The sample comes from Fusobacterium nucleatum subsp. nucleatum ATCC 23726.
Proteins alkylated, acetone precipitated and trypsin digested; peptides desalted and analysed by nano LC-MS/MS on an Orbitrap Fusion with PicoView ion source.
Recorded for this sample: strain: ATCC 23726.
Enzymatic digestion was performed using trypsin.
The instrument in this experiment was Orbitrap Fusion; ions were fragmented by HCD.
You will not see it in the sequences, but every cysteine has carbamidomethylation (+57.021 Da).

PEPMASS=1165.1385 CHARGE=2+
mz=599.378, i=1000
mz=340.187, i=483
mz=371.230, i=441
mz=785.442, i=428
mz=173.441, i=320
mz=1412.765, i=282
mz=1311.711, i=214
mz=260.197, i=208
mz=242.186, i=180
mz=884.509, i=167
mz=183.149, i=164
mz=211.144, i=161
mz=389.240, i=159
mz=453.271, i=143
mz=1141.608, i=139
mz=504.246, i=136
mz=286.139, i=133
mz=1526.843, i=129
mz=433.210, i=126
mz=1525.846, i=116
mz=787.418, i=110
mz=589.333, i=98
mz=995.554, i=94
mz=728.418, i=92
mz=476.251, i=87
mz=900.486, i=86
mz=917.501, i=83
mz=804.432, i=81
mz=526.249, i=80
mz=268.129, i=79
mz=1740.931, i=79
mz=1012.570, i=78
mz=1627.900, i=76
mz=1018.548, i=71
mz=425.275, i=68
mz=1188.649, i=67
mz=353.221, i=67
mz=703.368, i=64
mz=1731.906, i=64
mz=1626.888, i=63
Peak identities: 183.149 (internal PI-CO), 211.144 (internal PI), 242.186 (b2+), 260.197 (y2+), 268.129 (internal VGE-H2O), 286.139 (internal VGE), 340.187 (internal EPI), 353.221 (b3-H2O+), 371.230 (b3+), 389.240 (y3+), 453.271 (internal PIEI), 476.251 (internal KEFA), 589.333 (b5+), 599.378 (y5+), 703.368 (b6+), 728.418 (y6+), 785.442 (y7+), 804.432 (b7+), 884.509 (y8+), 900.486 (b8-NH3+), 917.501 (b8+), 995.554 (y9-NH3+), 1012.570 (y9+), 1018.548 (b9+), 1141.608 (y10+), 1188.649 (b11+), 1311.711 (y12+), 1412.765 (y13+), 1525.846 (y14+), 1526.843 (b14-H2O+), 1626.888 (y15+), 1627.900 (y15+ 13C), 1740.931 (y16+)
Peptide: IKEFANTLTGLEQVGEPIEIK, near certain, 99%
Molecular formula: C105H173N25O34
Calculated monoisotopic mass: 2328.2577 Da
Precursor mass error: +2.0 ppm
Species: Fusobacterium nucleatum
Measured neutral mass: 2328.262 Da
Stretches of unproven order: I1-K2, F4-A5, G10-L11, P17-I18, I20-K21